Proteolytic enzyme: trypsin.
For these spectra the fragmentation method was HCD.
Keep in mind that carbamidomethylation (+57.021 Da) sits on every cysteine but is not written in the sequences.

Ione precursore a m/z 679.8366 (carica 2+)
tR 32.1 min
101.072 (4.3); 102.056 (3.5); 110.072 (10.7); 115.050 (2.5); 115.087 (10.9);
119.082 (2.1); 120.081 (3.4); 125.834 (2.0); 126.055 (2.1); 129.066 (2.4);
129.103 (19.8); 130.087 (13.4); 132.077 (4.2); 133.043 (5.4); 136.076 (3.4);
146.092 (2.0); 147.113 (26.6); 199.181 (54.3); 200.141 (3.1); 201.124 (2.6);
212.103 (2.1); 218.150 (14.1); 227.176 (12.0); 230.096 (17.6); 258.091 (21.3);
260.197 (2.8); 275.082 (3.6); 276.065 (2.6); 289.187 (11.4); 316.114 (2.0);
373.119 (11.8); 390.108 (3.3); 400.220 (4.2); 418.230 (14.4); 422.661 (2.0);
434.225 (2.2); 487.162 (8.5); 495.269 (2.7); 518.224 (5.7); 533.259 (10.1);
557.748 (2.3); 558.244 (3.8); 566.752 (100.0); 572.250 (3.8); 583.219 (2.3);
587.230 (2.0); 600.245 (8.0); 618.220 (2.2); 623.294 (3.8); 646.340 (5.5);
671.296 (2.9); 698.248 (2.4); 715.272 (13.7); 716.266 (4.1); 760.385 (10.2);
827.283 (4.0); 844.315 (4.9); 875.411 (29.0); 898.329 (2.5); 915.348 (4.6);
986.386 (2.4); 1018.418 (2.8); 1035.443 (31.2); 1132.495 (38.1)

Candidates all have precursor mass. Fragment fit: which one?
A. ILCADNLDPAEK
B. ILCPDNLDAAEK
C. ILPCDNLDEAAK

Option: C; peptide: ILPCDNLDEAAK. Matched b and y ions per candidate: 5 for A, 10 for B and 14 for C.

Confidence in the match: near certain, 99%
Assigned peaks: 147.113 (y1); 218.150 (y2); 289.187 (y3); 418.230 (y4); 533.259 (y5); 646.340 (y6); 760.385 (y7); 875.411 (y8); 1035.443 (y9); 518.224 (y9^2); 1132.495 (y10); 566.752 (y10^2); 623.294 (y11^2); 227.176 (b2); 129.103 (y1-18); 130.087 (y1-17); 200.141 (y2-18); 201.124 (y2-17); 400.220 (y4-18); 1018.418 (y9-17); 557.748 (y10-18^2); 558.244 (y10-17^2); 199.181 (a2); 230.096 (int PC-28); 258.091 (int PC); 276.065 (int CD); 316.114 (int DEA); 373.119 (int PCD); 390.108 (int CDN); 487.162 (int PCDN); 600.245 (int PCDNL); 715.272 (int PCDNLD); 102.056 (immonium E); 133.043 (immonium C(cam))